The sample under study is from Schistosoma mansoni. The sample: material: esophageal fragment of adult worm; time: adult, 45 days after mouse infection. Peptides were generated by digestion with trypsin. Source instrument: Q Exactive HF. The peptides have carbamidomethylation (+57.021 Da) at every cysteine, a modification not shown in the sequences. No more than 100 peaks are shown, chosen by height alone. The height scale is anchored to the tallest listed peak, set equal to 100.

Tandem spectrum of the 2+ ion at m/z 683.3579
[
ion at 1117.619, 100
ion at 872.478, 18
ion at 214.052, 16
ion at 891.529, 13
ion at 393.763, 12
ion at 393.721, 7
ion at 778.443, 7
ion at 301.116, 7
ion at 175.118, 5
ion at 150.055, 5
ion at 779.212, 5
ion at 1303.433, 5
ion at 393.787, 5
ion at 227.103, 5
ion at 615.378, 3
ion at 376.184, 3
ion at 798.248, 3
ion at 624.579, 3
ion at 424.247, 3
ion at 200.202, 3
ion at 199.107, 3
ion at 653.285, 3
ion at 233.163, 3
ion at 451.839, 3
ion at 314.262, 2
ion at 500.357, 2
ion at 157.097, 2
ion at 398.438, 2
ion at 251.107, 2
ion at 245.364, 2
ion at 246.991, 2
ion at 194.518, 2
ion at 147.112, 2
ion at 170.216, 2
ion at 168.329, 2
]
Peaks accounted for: y1 at 175.118, internal PE-28 at 199.107, internal PE at 227.103, y4 at 500.357, y5 at 615.378, y6 at 778.443, y7 at 891.529, y9 at 1117.619
Best match: TM[+15.9949]PELYDLVLR - 0.99
Modifications: oxidation on M2; Molecular formula: C61H100N14O19S; Calculated monoisotopic mass: 1364.7010 Da; Mass error: +0.2 ppm; Bonds covered: 6 of 10; From protein: alpha-L-fucosidase (A0A3Q0KP50); Position in protein: 211-221; Taxon: Schistosoma mansoni; Precursor neutral mass: 1364.701 Da; Residues the ladder does not order: T1-M2, P3-E4, L8-L10